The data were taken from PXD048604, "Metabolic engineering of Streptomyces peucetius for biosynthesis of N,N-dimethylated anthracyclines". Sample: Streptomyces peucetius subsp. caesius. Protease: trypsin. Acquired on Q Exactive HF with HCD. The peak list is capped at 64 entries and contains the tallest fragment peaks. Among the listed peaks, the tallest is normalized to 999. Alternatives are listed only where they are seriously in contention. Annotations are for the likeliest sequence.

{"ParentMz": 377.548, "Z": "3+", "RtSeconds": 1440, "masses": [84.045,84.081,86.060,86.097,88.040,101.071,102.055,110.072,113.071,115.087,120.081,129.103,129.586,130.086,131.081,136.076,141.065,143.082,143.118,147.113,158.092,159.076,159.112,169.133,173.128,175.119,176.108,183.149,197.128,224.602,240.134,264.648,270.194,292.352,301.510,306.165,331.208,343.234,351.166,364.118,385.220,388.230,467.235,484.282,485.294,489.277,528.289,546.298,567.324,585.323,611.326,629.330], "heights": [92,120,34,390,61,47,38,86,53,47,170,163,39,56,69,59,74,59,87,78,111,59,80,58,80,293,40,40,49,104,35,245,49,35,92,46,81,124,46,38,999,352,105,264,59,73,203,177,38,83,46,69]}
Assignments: b3 at 385.220, immonium L/I at 86.097, y4 at 388.230, y1 at 175.119, b4 at 484.282, y6-18^2 at 264.648, y6-18 at 528.289, y6 at 546.298, y1-17 at 158.092, y3 at 331.208, int. TG-18 at 141.065, y5 at 489.277, y7-18 at 629.330, int. TG-28 at 131.081, immonium D at 88.040, int. TG at 159.076, b2 at 270.194, b5-18 at 567.324
Assignment: RIDVTGTGGVR, probability 0.99
Modified residues: none; Formula: C46H83N17O16; Measured neutral mass: 1129.622 Da